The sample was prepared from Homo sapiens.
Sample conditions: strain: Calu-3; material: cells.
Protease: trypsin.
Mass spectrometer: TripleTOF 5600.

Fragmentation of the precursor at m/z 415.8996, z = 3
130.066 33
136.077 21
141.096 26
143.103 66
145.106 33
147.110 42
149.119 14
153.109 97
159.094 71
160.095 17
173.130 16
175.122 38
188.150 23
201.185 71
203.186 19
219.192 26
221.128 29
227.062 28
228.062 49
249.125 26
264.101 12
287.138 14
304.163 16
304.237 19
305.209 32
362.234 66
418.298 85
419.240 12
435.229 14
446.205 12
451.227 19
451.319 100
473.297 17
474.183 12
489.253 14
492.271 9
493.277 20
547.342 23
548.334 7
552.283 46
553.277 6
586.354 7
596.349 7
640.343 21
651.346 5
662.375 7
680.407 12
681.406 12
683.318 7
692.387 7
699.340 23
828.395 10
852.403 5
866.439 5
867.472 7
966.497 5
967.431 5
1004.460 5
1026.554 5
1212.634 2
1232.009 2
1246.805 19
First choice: (itraq8)-IEFTFER
Certainty: confident
Calculated monoisotopic mass: 1244.6708 Da
Mass error: +5.0 ppm
Cleavages seen: 6 of 6
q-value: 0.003
Protein match: AP-1 complex subunit gamma-1 (AP1G1, O43747)
Taxon: Homo sapiens
Residues whose order the peaks leave open: none
Matched peaks:
| m/z | ion |
|---|---|
| 175.122 | y1 |
| 287.138 | y2-17 |
| 304.163 | y2 |
| 418.298 | b1 |
| 451.227 | y3 |
| 547.342 | b2 |
| 552.283 | y4 |
| 699.340 | y5 |
| 828.395 | y6 |